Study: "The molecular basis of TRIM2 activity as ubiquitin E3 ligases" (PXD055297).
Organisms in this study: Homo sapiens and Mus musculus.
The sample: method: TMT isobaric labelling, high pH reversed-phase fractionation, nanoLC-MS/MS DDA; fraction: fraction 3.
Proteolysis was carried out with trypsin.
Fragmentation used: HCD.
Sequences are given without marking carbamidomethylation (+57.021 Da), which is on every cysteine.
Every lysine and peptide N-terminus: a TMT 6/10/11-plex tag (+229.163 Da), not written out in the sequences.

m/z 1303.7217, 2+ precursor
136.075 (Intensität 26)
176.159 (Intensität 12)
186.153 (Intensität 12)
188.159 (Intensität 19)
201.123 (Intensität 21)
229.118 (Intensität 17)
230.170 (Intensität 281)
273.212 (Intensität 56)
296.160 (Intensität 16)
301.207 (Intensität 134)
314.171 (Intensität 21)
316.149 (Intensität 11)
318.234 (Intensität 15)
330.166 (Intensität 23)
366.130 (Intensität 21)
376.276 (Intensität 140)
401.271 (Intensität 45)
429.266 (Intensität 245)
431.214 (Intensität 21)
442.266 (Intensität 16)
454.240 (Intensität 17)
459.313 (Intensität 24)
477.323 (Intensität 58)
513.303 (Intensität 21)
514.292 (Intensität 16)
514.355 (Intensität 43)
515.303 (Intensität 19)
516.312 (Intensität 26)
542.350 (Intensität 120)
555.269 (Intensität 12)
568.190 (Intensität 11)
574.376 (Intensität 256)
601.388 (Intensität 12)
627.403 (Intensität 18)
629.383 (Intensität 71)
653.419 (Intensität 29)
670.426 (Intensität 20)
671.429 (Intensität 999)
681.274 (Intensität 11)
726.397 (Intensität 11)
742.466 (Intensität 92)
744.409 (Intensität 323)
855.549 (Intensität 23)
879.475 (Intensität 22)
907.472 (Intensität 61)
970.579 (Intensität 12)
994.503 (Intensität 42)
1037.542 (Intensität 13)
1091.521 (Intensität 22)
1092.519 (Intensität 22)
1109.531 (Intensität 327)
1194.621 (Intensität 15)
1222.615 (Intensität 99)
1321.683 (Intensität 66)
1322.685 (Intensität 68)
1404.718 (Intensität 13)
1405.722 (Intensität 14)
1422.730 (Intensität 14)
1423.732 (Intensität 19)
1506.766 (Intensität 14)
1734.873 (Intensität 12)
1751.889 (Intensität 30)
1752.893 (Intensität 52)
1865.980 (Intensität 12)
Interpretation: AQLSDYSDIVTTLDLAPPTK - 99%
PTMs: only the fixed ones; Molecular formula: C111[13C]8H194N24[15N]2O38; Calculated mass: 2605.4256 Da; Mass error: +1.2 ppm; Bonds covered: 18 of 19; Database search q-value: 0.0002; Order not fixed by the main ion series: T12-L13
Peak identities:
376.276  y1
477.323  y2
574.376  y3
671.429  y4
742.466  y5
855.549  y6
970.579  y7
301.207  b1
429.266  b2
542.350  b3
629.383  b4
744.409  b5
907.472  b6
994.503  b7
1109.531  b8
1222.615  b9
1321.683  b10
1422.730  b11
1751.889  b14
459.313  y2-H2O
653.419  y4-H2O
726.397  b5-H2O
1091.521  b8-H2O
1404.718  b11-H2O
1734.873  b14-NH3
273.212  a1
401.271  a2
514.355  a3
601.388  a4
879.475  a6
1194.621  a9
201.123  LS internal
229.118  DI internal
296.160  PPT internal
316.149  LSD internal
330.166  TLD internal
366.130  SDY internal
431.214  TTLD internal
136.075  imm. Y
230.170  whole tag
1092.519  b8-H2O+i
1322.685  b10+i
1405.722  b11-H2O+i
1423.732  b11+i
1752.893  b14+i